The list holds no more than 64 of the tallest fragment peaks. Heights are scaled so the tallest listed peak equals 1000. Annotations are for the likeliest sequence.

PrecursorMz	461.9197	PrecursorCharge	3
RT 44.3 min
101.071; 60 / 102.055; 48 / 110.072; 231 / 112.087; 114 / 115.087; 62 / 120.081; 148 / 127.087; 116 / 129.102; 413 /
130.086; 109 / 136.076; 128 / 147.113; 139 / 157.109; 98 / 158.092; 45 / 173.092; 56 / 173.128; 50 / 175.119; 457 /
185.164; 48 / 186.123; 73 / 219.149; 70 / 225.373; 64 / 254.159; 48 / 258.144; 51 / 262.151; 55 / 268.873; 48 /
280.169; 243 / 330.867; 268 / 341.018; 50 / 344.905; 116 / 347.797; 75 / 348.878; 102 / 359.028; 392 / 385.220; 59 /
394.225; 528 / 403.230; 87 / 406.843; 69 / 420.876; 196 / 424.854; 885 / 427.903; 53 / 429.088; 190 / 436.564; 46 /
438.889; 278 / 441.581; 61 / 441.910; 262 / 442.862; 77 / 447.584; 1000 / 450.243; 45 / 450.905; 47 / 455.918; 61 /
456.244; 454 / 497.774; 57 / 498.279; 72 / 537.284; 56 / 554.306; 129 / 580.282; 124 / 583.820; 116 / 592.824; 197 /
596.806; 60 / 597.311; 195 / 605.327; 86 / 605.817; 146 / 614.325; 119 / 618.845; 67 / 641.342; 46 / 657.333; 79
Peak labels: 175.119: y1 +R; 403.230: y3 +ID; 280.169: y4^2+ +R; 394.225: y6^2+ +LD; 537.284: y8^2+ +K(+43.01)D; 614.325: y10^2+ +PG; 254.159: b2 +RP; 597.311: b5 +GK(+43.01)D; 157.109: y1-H2O; 158.092: y1-NH3; 385.220: y3-H2O; 657.333: y5-NH3; 605.817: y10-NH3^2+; 580.282: b5-NH3; 596.806: b10-NH3^2+; 455.918: parent-H2O^3+; 456.244: parent-NH3^3+; 112.087: R-NH3 immonium
First choice: RPGK(+43.01)DLDRIDR
ID confidence: probable
Modified residues: carbamylation on K4
Theoretical neutral mass: 1382.7379 Da
Mass error: -0.4 ppm
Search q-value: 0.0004
Precursor neutral mass: 1382.737 Da

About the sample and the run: Enzyme: trypsin. Note that the data were acquired on Q Exactive HF with HCD fragmentation.